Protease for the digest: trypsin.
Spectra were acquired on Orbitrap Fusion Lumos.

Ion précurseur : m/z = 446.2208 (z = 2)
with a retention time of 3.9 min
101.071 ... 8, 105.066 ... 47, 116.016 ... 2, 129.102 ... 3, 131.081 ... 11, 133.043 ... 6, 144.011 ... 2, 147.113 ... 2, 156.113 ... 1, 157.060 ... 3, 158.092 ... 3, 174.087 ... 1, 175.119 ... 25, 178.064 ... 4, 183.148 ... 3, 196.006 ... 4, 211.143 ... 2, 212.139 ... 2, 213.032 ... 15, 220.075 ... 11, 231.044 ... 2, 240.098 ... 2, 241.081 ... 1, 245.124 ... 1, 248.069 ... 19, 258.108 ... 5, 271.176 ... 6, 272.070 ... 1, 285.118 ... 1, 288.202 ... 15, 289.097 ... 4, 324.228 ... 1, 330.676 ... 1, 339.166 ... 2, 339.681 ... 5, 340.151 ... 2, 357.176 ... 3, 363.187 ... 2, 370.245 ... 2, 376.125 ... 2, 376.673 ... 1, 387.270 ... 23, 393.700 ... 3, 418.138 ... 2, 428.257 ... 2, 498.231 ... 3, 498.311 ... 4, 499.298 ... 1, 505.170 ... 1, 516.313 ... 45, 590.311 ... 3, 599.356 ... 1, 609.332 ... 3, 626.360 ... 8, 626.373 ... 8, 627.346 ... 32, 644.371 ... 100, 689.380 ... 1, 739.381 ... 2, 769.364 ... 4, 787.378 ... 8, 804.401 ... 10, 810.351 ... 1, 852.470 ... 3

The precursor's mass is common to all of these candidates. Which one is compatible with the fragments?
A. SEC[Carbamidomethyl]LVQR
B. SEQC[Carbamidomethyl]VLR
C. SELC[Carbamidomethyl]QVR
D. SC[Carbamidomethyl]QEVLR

SC[Carbamidomethyl]QEVLR, labeled D.

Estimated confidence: very strong, 99%
Fragment matches: {"101.071": "Q immonium", "133.043": "C(cam) immonium", "158.092": "y1-NH3", "175.119": "y1", "220.075": "a2", "240.098": "int(QE-H2O)", "248.069": "b2", "258.108": "int(QE)", "271.176": "y2-NH3", "288.202": "y2", "289.097": "int(C[Carbamidomethyl]Q)", "339.166": "int(QEV-H2O)", "357.176": "int(QEV)", "370.245": "y3-NH3", "376.125": "b3", "387.270": "y3", "393.700": "y6-H2O++", "418.138": "int(C[Carbamidomethyl]QE)", "505.170": "b4", "516.313": "y4", "626.360": "y5-H2O", "627.346": "y5-NH3", "644.371": "y5", "787.378": "y6-NH3", "804.401": "y6"}